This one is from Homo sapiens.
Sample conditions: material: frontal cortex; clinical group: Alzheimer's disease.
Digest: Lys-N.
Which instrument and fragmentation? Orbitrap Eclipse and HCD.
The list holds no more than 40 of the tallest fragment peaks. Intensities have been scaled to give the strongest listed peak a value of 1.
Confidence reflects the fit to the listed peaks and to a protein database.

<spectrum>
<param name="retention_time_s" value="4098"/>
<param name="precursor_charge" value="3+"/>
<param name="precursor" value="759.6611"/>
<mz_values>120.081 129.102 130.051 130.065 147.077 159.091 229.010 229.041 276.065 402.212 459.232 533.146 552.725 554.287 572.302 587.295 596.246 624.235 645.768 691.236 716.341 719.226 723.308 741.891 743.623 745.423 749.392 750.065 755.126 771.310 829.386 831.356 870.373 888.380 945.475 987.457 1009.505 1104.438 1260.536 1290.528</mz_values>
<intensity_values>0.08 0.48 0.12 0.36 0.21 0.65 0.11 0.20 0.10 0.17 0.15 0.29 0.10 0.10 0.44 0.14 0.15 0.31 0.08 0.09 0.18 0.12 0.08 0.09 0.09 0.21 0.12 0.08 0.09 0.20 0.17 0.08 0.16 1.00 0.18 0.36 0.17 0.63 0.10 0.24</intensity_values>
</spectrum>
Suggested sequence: KVGTGEPC[Carbamidomethyl]C[Carbamidomethyl]DWVGDEGAGHFV (confidence 0.99)
Modifications: carbamidomethylation on C8 and carbamidomethylation on C9; Molecular formula: C97H141N27O33S2; Theoretical neutral mass: 2275.9627 Da; Error: -0.5 ppm; Explained intensity: 60%; Bonds covered: 10 of 20; Source protein: 6-phosphogluconate dehydrogenase, decarboxylating (PGD, P52209); Organism: Homo sapiens; Order taken from the database: K1-E6, P7-C8, C9-D10, G16-A17, H19-V21
What each peak is: 120.081 is Imm-F; 159.091 is Imm-W; 276.065 is internal-C[Carbamidomethyl]D; 402.212 is y3; 459.232 is y4; 533.146 is internal-PC[Carbamidomethyl]C[Carbamidomethyl]D; 552.725 is b10^2; 554.287 is b6-H2O; 572.302 is b6; 587.295 is y6; 645.768 is b11^2; 716.341 is y7; 719.226 is internal-PC[Carbamidomethyl]C[Carbamidomethyl]DW; 829.386 is b8; 831.356 is y8; 870.373 is y9-H2O; 888.380 is y9; 987.457 is y10; 1104.438 is b10; 1290.528 is b11